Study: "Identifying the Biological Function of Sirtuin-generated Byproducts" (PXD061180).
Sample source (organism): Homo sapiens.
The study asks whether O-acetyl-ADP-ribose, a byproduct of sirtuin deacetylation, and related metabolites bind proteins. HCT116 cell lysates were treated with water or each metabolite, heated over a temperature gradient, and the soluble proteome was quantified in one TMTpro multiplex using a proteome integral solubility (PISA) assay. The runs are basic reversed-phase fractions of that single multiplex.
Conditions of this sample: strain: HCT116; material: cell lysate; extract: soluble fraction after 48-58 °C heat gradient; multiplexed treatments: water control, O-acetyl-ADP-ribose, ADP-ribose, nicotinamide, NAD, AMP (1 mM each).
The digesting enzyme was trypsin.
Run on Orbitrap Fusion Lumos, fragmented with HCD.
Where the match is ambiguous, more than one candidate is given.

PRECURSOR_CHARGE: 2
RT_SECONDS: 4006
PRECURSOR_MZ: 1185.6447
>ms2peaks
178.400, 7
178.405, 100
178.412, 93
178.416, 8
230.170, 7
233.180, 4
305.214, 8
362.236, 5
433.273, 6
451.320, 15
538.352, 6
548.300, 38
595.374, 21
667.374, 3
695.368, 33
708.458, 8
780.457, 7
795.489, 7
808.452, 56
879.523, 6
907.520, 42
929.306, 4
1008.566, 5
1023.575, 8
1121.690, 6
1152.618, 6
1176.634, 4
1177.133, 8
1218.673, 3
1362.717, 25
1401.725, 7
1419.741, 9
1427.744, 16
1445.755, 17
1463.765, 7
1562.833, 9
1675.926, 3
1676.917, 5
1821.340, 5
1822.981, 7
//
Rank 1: (tmtpro)-GADFLVTE(-h2o)VENGGSLGSK(tmtpro) (0.85)
Mods: a TMTpro tag on the N-terminus, dehydration on E8 and a TMTpro tag on K18 | Molecular formula: C92[13C]14H170N22[15N]4O34 | Calculated monoisotopic mass: 2369.2724 Da | Mass error: +1.0 ppm | Matched intensity: 58% | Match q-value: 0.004 | Protein: Pyruvate kinase PKM (PKM, P14618) | Organism: Homo sapiens | Neutral mass: 2369.275 Da
Ion assignments: 451.32 y1, 538.35 y2, 595.37 y3, 708.46 y4, 795.49 y5, 1023.58 y8, 1152.62 y9, 1362.72 y11, 1463.77 y12, 1562.83 y13, 1675.93 y14, 1822.98 y15, 362.24 b1, 433.27 b2, 548.30 b3, 695.37 b4, 808.45 b5, 907.52 b6, 1008.57 b7, 1218.67 b9, 1445.76 y12-H2O, 667.37 a4, 780.46 a5, 879.52 a6, 1176.63 precursor-H2O++, 1177.13 precursor-NH3++, 305.21 tag ion, 1676.92 y14 iso1